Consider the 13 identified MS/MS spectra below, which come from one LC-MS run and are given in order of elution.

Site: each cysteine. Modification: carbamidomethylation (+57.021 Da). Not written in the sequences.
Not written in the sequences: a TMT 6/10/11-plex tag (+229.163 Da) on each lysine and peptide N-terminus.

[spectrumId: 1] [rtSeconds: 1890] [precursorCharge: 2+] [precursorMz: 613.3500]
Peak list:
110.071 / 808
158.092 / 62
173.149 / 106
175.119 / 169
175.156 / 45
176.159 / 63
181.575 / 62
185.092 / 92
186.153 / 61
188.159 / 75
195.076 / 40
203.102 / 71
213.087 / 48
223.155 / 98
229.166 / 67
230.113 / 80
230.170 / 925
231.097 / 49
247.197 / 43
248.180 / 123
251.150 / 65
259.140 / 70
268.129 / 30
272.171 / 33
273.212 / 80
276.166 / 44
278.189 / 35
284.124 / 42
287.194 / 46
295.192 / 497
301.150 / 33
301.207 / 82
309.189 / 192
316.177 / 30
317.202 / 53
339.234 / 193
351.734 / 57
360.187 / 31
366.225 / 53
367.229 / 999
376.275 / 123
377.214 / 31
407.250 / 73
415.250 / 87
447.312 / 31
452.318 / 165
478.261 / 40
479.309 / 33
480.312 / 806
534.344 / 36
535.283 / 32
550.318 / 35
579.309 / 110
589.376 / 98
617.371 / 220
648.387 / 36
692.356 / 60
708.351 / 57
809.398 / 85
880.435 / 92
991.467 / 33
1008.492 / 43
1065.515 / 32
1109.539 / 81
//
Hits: {"ANYNSAK": "90%"}
Modified residues: only the fixed ones
Protein match: Laminin subunit alpha-1 (Lama1, P19137)
Measured neutral mass: 1224.685 Da
Ion assignments:
m/z 230.170: cleaved tag
m/z 376.275: y1
m/z 415.250: b2
m/z 301.207: b1
m/z 273.212: a1
m/z 692.356: b4
m/z 534.344: y3
m/z 648.387: y4
m/z 550.318: a3
m/z 447.312: y2
Apparently also in the isolation window: HIHITQATETTTTR (3+), giving y1 175.119, y2 276.166, y3 377.214, y4 478.261, b2 480.312, y5 579.309, b3 617.371, y6 708.351, y7 809.398, y8 880.435, y9 1008.492, y10 1109.539

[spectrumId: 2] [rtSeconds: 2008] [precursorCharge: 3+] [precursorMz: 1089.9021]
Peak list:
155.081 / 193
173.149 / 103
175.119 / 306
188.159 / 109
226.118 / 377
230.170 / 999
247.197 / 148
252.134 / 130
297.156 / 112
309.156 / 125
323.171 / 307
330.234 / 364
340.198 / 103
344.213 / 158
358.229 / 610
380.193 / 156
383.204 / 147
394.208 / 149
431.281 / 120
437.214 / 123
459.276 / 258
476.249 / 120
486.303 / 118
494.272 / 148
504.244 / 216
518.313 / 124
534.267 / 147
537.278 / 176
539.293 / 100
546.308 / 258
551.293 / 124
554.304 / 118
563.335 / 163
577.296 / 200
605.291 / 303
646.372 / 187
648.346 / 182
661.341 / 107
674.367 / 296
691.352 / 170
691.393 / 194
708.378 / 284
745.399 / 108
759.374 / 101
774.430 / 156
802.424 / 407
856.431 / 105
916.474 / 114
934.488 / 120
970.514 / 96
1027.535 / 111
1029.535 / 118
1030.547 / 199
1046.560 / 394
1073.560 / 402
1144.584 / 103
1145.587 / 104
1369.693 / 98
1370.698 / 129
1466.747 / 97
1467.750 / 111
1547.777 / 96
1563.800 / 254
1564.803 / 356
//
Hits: {"QTSQQPAGPPAQQRPPPQGGPPQPGPGPQR": "99%"}
Modified residues: only the fixed ones
Protein match: Synapsin-1 (Syn1, O88935)
Measured neutral mass: 3266.684 Da
Ion assignments:
m/z 230.170: cleaved tag
m/z 358.229: b1
m/z 802.424: b5
m/z 226.118: internal PAG
m/z 330.234: a1
m/z 1564.803: y16 isotope
m/z 323.171: internal PPQ
m/z 175.119: y1
m/z 674.367: b4
m/z 708.378: y7
m/z 546.308: b3
m/z 459.276: b2
m/z 1563.800: y16
m/z 1030.547: y10
m/z 646.372: a4
m/z 537.278: y5-NH3
m/z 691.352: y7-NH3
m/z 380.193: internal PPQG
m/z 774.430: a5
m/z 394.208: internal PPAQ
m/z 534.267: internal PPPQGG
m/z 383.204: y3-NH3
m/z 252.134: internal GPP
m/z 1370.698: y14 isotope
m/z 309.156: internal GGPP
m/z 518.313: a3
m/z 437.214: internal PPQGG
m/z 431.281: a2
m/z 554.304: y5
m/z 297.156: internal QPA
m/z 1027.535: b8
m/z 1467.750: y15 isotope
m/z 1145.587: y12 isotope
m/z 1144.584: y12
m/z 1369.693: y14
m/z 1466.747: y15
m/z 970.514: b7

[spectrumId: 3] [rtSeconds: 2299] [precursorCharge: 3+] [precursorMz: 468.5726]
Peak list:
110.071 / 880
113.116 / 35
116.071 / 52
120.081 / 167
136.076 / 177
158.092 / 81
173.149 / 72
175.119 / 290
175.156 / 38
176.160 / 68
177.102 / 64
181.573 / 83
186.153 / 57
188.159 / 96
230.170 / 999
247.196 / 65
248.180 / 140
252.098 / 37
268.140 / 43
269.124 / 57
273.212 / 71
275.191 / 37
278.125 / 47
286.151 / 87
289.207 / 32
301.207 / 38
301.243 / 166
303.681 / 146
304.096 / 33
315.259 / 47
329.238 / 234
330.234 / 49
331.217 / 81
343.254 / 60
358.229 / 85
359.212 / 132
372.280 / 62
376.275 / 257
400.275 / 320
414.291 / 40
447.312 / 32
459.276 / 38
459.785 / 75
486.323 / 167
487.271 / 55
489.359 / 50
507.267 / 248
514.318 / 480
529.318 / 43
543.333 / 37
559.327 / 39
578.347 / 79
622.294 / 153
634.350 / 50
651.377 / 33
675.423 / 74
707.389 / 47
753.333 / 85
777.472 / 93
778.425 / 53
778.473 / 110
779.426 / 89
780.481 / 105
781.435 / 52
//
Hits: {"VANHMDGFQR": "99%"}
Modified residues: only the fixed ones
Protein match: Phosphatidylinositol-3-phosphatase SAC1 (Sacm1l, Q9EP69)
Measured neutral mass: 1402.696 Da
Ion assignments:
m/z 230.170: cleaved tag
m/z 110.071: immonium H
m/z 514.318: b3
m/z 400.275: b2
m/z 175.119: y1
m/z 507.267: y4
m/z 329.238: b1
m/z 486.323: a3
m/z 120.081: immonium F
m/z 301.243: a1
m/z 622.294: y5
m/z 286.151: y2-NH3
m/z 753.333: y6
m/z 158.092: y1-NH3
m/z 372.280: a2
m/z 634.350: b4-NH3
m/z 304.096: internal MDG
m/z 651.377: b4

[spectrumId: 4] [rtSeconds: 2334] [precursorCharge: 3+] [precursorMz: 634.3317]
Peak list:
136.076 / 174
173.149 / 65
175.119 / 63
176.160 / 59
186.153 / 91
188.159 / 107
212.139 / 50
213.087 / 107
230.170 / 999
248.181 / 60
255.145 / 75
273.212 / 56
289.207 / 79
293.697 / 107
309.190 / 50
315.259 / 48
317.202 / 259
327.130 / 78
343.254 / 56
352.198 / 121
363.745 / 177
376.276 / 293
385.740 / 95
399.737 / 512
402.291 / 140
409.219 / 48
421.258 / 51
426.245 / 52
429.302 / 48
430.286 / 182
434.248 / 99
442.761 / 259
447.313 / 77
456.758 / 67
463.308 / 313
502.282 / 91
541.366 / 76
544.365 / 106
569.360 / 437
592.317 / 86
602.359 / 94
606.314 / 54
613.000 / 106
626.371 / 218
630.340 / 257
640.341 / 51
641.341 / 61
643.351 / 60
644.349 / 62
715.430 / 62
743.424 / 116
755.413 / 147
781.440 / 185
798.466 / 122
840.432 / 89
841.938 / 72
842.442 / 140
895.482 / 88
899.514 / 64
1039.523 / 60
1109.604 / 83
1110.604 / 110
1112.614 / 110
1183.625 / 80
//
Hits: {"SIRPDNM(+15.99)SEYSK": "99%"}
Modified residues: oxidation on M7
Measured neutral mass: 1899.973 Da
Ion assignments:
m/z 230.170: cleaved tag
m/z 399.737: b5++
m/z 569.360: b3-NH3
m/z 463.308: y2
m/z 376.276: y1
m/z 317.202: b1
m/z 626.371: y3
m/z 781.440: b5-NH3
m/z 430.286: b2
m/z 136.076: immonium Y
m/z 755.413: y4
m/z 842.442: y5
m/z 402.291: a2
m/z 798.466: b5
m/z 213.087: internal PD
m/z 293.697: b3++
m/z 613.000: parent-CH4SO+++
m/z 895.482: b6-NH3
m/z 289.207: a1
m/z 327.130: internal PDN
m/z 456.758: b6++
m/z 1039.523: y7-CH4SO
Apparently also in the isolation window: SGQQIVGPPR (2+), giving y1 175.119, y4 426.245, b3 502.282, b4 630.340, b5 743.424, b7 899.514

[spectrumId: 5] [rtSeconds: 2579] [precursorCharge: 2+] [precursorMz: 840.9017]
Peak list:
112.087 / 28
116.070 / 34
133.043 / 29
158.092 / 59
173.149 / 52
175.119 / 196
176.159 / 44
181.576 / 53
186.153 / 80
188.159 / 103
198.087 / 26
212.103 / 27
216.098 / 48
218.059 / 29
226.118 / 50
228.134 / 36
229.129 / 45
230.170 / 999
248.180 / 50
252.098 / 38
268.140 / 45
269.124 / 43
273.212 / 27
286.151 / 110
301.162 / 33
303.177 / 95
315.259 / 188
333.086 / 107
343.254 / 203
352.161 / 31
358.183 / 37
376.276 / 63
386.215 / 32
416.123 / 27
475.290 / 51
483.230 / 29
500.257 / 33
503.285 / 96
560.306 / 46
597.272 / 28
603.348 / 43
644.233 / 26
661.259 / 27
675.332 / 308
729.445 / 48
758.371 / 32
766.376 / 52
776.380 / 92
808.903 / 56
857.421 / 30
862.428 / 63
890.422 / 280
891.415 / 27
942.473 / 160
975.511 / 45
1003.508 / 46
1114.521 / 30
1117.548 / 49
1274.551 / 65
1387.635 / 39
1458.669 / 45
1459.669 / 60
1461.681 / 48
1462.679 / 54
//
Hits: {"LCGDTNLNNM(+15.99)QR": "99%"}
Modified residues: oxidation on M10
Protein match: Importin-5 (Ipo5, Q8BKC5)
Measured neutral mass: 1679.789 Da
Ion assignments:
m/z 230.170: cleaved tag
m/z 675.332: b4
m/z 890.422: b6
m/z 343.254: b1
m/z 175.119: y1
m/z 315.259: a1
m/z 942.473: y8-CH4SO
m/z 286.151: y2-NH3
m/z 333.086: internal CGD
m/z 503.285: b2
m/z 303.177: y2
m/z 776.380: b5
m/z 1274.551: y11-CH4SO
m/z 862.428: a6
m/z 158.092: y1-NH3
m/z 808.903: parent-CH4SO++
m/z 475.290: a2
m/z 1117.548: b8
m/z 560.306: b3
m/z 1003.508: b7
m/z 975.511: a7
m/z 500.257: y4-CH4SO
m/z 386.215: y3-CH4SO
m/z 758.371: b5-H2O
m/z 1114.521: y10-CH4SO
m/z 133.043: immonium C(cam)
m/z 112.087: immonium R-NH3

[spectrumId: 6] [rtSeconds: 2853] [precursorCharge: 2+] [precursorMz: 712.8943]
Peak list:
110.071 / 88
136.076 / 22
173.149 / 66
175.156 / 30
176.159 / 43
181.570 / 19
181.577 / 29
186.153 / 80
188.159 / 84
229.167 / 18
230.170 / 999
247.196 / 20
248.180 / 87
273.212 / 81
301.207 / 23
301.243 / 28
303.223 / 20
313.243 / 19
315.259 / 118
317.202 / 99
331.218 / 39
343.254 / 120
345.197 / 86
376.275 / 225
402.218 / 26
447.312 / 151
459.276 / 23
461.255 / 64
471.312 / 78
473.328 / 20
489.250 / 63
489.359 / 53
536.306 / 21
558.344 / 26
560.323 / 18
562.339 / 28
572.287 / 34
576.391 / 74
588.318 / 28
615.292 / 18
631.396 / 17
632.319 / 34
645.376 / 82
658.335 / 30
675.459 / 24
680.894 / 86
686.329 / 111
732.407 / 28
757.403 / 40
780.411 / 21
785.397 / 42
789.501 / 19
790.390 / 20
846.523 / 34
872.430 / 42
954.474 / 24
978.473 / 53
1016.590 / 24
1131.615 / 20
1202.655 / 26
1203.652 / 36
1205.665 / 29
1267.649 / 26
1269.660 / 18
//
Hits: {"IQSSSMDAK": "99%"}
Modified residues: only the fixed ones
Protein match: Engulfment and cell motility protein 1 (Elmo1, Q8BPU7)
Measured neutral mass: 1423.774 Da
Ion assignments:
m/z 230.170: cleaved tag
m/z 376.275: y1
m/z 447.312: y2
m/z 343.254: b1
m/z 315.259: a1
m/z 645.376: b4
m/z 471.312: b2
m/z 978.473: b7
m/z 732.407: b5
m/z 562.339: y3
m/z 558.344: b3
m/z 954.474: y7
m/z 780.411: y5

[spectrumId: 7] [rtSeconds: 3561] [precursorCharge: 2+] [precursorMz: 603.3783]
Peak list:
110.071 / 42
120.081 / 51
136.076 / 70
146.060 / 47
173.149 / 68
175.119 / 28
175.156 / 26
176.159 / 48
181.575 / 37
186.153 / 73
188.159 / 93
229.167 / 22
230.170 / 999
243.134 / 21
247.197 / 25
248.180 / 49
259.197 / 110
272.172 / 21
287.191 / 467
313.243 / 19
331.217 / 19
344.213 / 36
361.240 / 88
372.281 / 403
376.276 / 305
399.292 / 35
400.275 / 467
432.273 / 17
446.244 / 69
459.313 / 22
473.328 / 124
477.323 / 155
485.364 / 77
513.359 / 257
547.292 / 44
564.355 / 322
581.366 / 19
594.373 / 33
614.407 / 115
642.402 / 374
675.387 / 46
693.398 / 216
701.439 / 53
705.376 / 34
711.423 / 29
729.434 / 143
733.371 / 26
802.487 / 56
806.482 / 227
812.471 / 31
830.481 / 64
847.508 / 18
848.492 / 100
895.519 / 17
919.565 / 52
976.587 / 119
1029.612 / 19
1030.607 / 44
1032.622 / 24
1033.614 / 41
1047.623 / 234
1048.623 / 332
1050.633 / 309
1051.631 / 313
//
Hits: {"GILESTK": "99%"}
Modified residues: only the fixed ones
Protein match: ATP-dependent (S)-NAD(P)H-hydrate dehydratase (Naxd, Q9CZ42)
Measured neutral mass: 1204.742 Da
Ion assignments:
m/z 230.170: cleaved tag
m/z 287.191: b1
m/z 400.275: b2
m/z 372.281: a2
m/z 642.402: b4
m/z 564.355: y3
m/z 376.276: y1
m/z 513.359: b3
m/z 806.482: y5
m/z 693.398: y4
m/z 477.323: y2
m/z 729.434: b5
m/z 614.407: a4
m/z 259.197: a1
m/z 485.364: a3
m/z 830.481: b6
m/z 802.487: a6
m/z 701.439: a5
m/z 919.565: y6
m/z 675.387: y4-H2O
m/z 594.373: parent-H2O++
m/z 812.471: b6-H2O
m/z 711.423: b5-H2O
m/z 459.313: y2-H2O
m/z 243.134: internal LE

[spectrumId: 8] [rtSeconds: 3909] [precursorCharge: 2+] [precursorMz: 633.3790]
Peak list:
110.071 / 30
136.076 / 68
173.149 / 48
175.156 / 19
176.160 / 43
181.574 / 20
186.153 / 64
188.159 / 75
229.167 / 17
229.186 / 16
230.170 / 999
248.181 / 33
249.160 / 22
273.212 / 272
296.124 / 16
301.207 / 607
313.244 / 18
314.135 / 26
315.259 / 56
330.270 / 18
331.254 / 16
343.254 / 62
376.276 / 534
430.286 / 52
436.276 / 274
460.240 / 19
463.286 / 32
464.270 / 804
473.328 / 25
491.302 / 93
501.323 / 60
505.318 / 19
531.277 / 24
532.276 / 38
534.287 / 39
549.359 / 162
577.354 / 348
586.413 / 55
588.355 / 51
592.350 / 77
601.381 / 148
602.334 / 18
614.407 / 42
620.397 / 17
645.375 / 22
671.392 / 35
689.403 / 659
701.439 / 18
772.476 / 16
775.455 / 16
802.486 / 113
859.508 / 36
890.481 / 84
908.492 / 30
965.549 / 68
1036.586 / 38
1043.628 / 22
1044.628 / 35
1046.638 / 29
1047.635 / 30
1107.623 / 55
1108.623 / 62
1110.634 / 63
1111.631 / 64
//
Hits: {"AYLPTDK": "99%"}
Modified residues: only the fixed ones
Protein match: Ubiquitin-like-conjugating enzyme ATG3 (Atg3, Q9CPX6)
Measured neutral mass: 1264.743 Da
Ion assignments:
m/z 230.170: cleaved tag
m/z 464.270: b2
m/z 689.403: y4
m/z 301.207: b1
m/z 376.276: y1
m/z 577.354: b3
m/z 436.276: a2
m/z 273.212: a1
m/z 549.359: a3
m/z 802.486: y5
m/z 491.302: y2
m/z 890.481: b6
m/z 592.350: y3
m/z 965.549: y6
m/z 136.076: immonium Y
m/z 671.392: y4-H2O
m/z 314.135: internal PTD
m/z 296.124: internal PTD-H2O
m/z 775.455: b5

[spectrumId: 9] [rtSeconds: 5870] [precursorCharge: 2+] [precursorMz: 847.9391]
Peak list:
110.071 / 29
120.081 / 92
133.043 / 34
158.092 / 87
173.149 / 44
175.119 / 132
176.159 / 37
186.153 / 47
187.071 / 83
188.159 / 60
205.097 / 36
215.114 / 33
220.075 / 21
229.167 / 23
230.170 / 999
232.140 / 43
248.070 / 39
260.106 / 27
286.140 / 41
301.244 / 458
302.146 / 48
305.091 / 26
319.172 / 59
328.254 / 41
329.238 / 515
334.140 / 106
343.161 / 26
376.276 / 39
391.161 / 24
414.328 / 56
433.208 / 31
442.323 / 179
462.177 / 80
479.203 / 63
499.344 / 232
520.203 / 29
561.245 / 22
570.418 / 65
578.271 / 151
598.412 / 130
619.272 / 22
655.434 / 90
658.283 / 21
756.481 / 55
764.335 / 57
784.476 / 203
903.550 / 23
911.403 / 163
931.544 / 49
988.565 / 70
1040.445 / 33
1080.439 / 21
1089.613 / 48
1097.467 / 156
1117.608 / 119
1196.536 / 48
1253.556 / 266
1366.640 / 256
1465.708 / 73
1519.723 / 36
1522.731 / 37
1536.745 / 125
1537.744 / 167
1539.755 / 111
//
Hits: {"VIGVGEFGEVCSGR": "99%"}
Modified residues: only the fixed ones
Protein match: Ephrin type-A receptor 4 (Epha4, Q03137)
Measured neutral mass: 1693.864 Da
Ion assignments:
m/z 230.170: cleaved tag
m/z 329.238: b1
m/z 301.244: a1
m/z 1253.556: y12
m/z 1366.640: y13
m/z 499.344: b3
m/z 784.476: b6
m/z 442.323: b2
m/z 911.403: y8
m/z 1097.467: y10
m/z 578.271: y5
m/z 175.119: y1
m/z 598.412: b4
m/z 1117.608: b9
m/z 334.140: internal GEF
m/z 120.081: immonium F
m/z 655.434: b5
m/z 158.092: y1-NH3
m/z 187.071: internal GE
m/z 462.177: y4-NH3
m/z 988.565: b8
m/z 570.418: a4
m/z 479.203: y4
m/z 319.172: y3
m/z 764.335: y7
m/z 414.328: a2
m/z 756.481: a6
m/z 931.544: b7
m/z 302.146: y3-NH3
m/z 1089.613: a9
m/z 1196.536: y11
m/z 232.140: y2
m/z 286.140: internal VGE
m/z 248.070: internal CS
m/z 205.097: internal FG
m/z 133.043: immonium C(cam)
m/z 1040.445: y9
m/z 215.114: y2-NH3
m/z 433.208: internal VGEF
m/z 260.106: internal VC
m/z 305.091: internal CSG
m/z 343.161: internal GVGE
m/z 391.161: internal GEFG
m/z 903.550: a7
m/z 561.245: y5-NH3
m/z 220.075: internal CS-CO
m/z 1080.439: y10-NH3

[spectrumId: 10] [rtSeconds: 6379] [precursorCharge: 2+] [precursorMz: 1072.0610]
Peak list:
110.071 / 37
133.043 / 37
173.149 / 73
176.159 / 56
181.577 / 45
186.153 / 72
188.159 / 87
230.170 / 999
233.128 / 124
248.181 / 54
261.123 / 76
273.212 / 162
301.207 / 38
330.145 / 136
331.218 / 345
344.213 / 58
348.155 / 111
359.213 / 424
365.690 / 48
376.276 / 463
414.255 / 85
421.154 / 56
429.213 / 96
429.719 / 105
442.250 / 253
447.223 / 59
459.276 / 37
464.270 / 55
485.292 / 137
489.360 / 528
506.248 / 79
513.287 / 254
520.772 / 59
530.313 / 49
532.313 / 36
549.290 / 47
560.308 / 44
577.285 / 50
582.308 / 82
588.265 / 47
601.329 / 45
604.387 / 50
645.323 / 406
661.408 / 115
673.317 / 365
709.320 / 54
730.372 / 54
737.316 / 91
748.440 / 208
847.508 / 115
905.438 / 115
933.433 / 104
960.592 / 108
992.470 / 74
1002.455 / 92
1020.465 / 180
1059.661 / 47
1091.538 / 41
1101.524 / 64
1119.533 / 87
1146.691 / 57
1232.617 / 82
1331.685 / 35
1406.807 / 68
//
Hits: {"EM(+15.99)ACPYSVLVSGDIK": "99%"}
Modified residues: oxidation on M2
Protein match: Protein FAM98B (Fam98b, Q80VD1)
Measured neutral mass: 2142.107 Da
Ion assignments:
m/z 230.170: cleaved tag
m/z 489.360: y2
m/z 376.276: y1
m/z 359.213: b1
m/z 673.317: b4-CH4SO
m/z 331.218: a1
m/z 513.287: b3-CH4SO
m/z 442.250: b2-CH4SO
m/z 748.440: y5
m/z 1020.465: b7-CH4SO
m/z 330.145: internal PYS-H2O
m/z 661.408: y4
m/z 847.508: y6
m/z 348.155: internal PYS
m/z 960.592: y7
m/z 933.433: b6-CH4SO
m/z 737.316: b4
m/z 1119.533: b8-CH4SO
m/z 1232.617: b9-CH4SO
m/z 506.248: b2
m/z 1406.807: y11
m/z 447.223: internal PYSV
m/z 1146.691: y9
m/z 421.154: internal CPY
m/z 709.320: a4
m/z 577.285: b3
m/z 604.387: y3
m/z 549.290: a3
m/z 1059.661: y8
m/z 560.308: internal PYSVL
m/z 133.043: immonium C(cam)
m/z 1331.685: b10-CH4SO

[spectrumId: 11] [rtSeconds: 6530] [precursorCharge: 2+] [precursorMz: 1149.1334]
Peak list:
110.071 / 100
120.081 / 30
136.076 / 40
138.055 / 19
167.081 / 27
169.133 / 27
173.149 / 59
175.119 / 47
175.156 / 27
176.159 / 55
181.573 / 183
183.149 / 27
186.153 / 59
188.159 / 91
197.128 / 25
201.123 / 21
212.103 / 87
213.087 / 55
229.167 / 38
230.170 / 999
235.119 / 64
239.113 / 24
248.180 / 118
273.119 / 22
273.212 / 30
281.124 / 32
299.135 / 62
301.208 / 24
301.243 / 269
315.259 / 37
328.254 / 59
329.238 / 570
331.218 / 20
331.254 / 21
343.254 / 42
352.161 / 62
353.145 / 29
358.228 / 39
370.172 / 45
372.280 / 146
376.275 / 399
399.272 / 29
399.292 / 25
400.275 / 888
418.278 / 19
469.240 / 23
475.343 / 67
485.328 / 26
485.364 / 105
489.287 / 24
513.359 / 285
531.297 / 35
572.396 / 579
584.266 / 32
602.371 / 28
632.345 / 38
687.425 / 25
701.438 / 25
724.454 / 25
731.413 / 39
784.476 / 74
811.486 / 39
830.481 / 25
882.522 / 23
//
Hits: {"VAIPNSAVDCSGLPDPVK": "99%"}
Modified residues: only the fixed ones
Protein match: Endosome/lysosome-associated apoptosis and autophagy regulator family member 2 (Elapor2, Q3UZV7)
Measured neutral mass: 2296.252 Da
Ion assignments:
m/z 230.170: cleaved tag
m/z 400.275: b2
m/z 572.396: y3
m/z 329.238: b1
m/z 376.275: y1
m/z 513.359: b3
m/z 301.243: a1
m/z 372.280: a2
m/z 485.364: a3
m/z 212.103: internal PN
m/z 784.476: y5
m/z 475.343: y2
m/z 299.135: internal PNS
m/z 213.087: internal PD
m/z 370.172: internal PNSA
m/z 811.486: b6
m/z 281.124: internal PNS-H2O
m/z 584.266: internal PNSAVD
m/z 169.133: internal PV-CO
m/z 687.425: y4
m/z 197.128: internal PV
m/z 724.454: b5
m/z 882.522: b7
m/z 469.240: internal PNSAV
m/z 273.119: internal NSA

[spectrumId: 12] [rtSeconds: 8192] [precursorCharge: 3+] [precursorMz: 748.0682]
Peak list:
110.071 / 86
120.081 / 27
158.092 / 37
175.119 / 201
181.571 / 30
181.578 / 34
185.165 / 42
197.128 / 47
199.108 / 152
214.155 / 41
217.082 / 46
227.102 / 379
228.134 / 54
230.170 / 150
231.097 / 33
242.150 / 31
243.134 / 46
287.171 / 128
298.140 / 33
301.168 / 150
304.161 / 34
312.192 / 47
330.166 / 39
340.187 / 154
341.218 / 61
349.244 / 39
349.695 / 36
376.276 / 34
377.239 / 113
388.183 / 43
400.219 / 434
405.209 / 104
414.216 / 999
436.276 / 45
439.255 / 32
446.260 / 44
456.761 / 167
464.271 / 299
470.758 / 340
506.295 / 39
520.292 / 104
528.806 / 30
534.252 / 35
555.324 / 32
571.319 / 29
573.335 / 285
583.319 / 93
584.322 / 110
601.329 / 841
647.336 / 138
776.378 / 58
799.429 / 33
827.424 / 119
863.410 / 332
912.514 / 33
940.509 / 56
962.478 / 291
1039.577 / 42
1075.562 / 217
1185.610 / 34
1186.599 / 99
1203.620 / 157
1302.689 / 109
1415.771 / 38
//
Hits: {"FSHPEIVQLVSELETER": "99%"}
Modified residues: only the fixed ones
Protein match: 5'-deoxynucleotidase HDDC2 (Hddc2, Q3SXD3)
Measured neutral mass: 2241.183 Da
Ion assignments:
m/z 414.216: b5++
m/z 601.329: b3
m/z 227.102: internal PE
m/z 470.758: b6++
m/z 863.410: y7
m/z 464.271: b2
m/z 962.478: y8
m/z 573.335: a3
m/z 1075.562: y9
m/z 175.119: y1
m/z 1203.620: y10
m/z 340.187: internal PEI
m/z 199.108: internal PE-CO
m/z 230.170: cleaved tag
m/z 301.168: b3++
m/z 647.336: y5
m/z 827.424: b5
m/z 377.239: b1
m/z 584.322: b8++
m/z 1302.689: y11
m/z 405.209: y3
m/z 520.292: b7++
m/z 1186.599: y10-NH3
m/z 583.319: b3-H2O
m/z 110.071: immonium H
m/z 341.218: internal IVQ
m/z 776.378: y6
m/z 940.509: b6
m/z 228.134: internal VQ
m/z 217.082: internal SE
m/z 243.134: internal EI
m/z 436.276: a2
m/z 446.260: b2-H2O
m/z 388.183: y3-NH3
m/z 1039.577: b7
m/z 214.155: internal QL-CO
m/z 349.244: a1
m/z 330.166: internal SEL
m/z 1415.771: y12
m/z 158.092: y1-NH3
m/z 349.695: b4++
m/z 534.252: y4
m/z 1185.610: y10-H2O
m/z 304.161: y2
m/z 231.097: internal ET
m/z 799.429: a5
m/z 912.514: a6
m/z 439.255: internal PEIV
m/z 242.150: internal QL
m/z 120.081: immonium F

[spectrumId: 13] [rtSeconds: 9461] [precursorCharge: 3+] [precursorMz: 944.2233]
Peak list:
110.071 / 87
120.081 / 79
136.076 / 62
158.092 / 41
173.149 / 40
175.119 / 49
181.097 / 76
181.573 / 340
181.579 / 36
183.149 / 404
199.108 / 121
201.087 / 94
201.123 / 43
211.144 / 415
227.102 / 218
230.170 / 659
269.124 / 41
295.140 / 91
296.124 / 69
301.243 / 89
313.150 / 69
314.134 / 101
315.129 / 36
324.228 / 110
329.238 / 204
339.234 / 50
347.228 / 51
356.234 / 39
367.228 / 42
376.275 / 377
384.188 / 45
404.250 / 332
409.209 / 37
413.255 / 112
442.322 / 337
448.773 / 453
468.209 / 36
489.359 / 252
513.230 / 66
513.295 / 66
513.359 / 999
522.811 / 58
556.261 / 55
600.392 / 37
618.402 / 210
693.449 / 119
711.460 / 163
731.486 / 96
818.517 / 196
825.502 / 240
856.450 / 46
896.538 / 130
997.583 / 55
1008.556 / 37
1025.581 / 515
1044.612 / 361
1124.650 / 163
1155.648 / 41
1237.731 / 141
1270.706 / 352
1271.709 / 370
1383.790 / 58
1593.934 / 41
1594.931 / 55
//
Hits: {"VIAPTNAEVLPILPEPESLELK": "99%"}
Modified residues: only the fixed ones
Protein match: MAP kinase-activating death domain protein (Madd, Q80U28)
Measured neutral mass: 2829.648 Da
Ion assignments:
m/z 513.359: b3
m/z 230.170: cleaved tag
m/z 1025.581: b8
m/z 211.144: internal LP
m/z 183.149: internal LP-CO
m/z 376.275: y1
m/z 1271.709: y9 isotope
m/z 1044.612: y7
m/z 1270.706: y9
m/z 442.322: b2
m/z 489.359: y2
m/z 825.502: b6
m/z 227.102: internal PE
m/z 618.402: y3
m/z 329.238: b1
m/z 818.517: y5
m/z 711.460: b5
m/z 1124.650: b9
m/z 1237.731: b10
m/z 896.538: b7
m/z 199.108: internal PT
m/z 693.449: b5-H2O
m/z 324.228: internal LPI
m/z 314.134: internal PES
m/z 731.486: y4
m/z 201.087: internal AE
m/z 295.140: internal PTN-H2O
m/z 301.243: a1
m/z 181.097: internal PT-H2O
m/z 313.150: internal PTN
m/z 296.124: internal PES-H2O
m/z 513.230: internal PTNAE
m/z 1383.790: y10
m/z 522.811: y7++
m/z 1594.931: y12 isotope
m/z 556.261: internal PESLE
m/z 997.583: a8
m/z 384.188: internal APTN
m/z 201.123: internal SL
m/z 1155.648: y8-H2O
m/z 1593.934: y12
m/z 600.392: y3-H2O
m/z 1008.556: b8-NH3
m/z 315.129: internal NAE

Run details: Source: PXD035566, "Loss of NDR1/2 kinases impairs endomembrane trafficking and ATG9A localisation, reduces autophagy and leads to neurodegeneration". The analysed material came from Mus musculus. Sample conditions: strain: C57BL/6J background; material: hippocampus; time: postnatal day 20; extract: total proteome (phospho-enrichment flow-through), high-pH reversed-phase fraction; tmt mix: 5 control and 5 Ndr1/2 double knockout hippocampi; fraction: high-pH fraction 4. The proteins were cleaved with trypsin. How were the spectra acquired? On Orbitrap Eclipse, using HCD.